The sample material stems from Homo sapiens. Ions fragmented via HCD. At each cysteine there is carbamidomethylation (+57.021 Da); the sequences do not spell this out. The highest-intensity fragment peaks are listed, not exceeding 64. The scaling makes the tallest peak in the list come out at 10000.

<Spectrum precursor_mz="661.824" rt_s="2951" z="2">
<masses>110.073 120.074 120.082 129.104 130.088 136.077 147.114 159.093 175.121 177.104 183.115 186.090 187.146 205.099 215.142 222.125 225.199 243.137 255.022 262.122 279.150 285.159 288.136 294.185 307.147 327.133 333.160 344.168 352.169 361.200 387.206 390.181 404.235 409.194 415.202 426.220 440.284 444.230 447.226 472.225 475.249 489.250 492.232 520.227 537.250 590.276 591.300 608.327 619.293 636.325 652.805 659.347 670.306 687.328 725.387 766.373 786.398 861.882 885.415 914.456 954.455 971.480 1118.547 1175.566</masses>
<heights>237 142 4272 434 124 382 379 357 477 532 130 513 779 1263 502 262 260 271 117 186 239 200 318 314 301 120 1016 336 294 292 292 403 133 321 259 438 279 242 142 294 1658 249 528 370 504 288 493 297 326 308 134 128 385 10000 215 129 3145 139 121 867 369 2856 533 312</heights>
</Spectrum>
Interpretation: FGFGQVPDNWR
Est. probability: 0.99
Chemical formula: C62H83N17O16
Monoisotopic mass: 1321.6204 Da
Bond coverage: 10 of 10
From protein: Lysyl oxidase homolog 1 (LOXL1, Q08397)
Protein positions: 119-129
Protein's organism: Homo sapiens
Stretches of unproven order: none
Annotated peaks: y1 175.12; y2 361.20; y3 475.25; y4 590.28; y5 687.33; y5^2+ 344.17; y6 786.40; y7 914.46; y8 971.48; y9 1118.55; y10 1175.57; b2 205.10; b3 352.17; b4 409.19; b5 537.25; b6 636.33; y5-NH3 670.31; y8-NH3 954.46; b5-NH3 520.23; b6-NH3 619.29; a2 177.10; a6 608.33; int. GQ 186.09; int. GFG 262.12; int. GQV 285.16; int. PDN 327.13; int. FGQ 333.16; int. GFGQ 390.18; imm(F) 120.08; imm(W) 159.09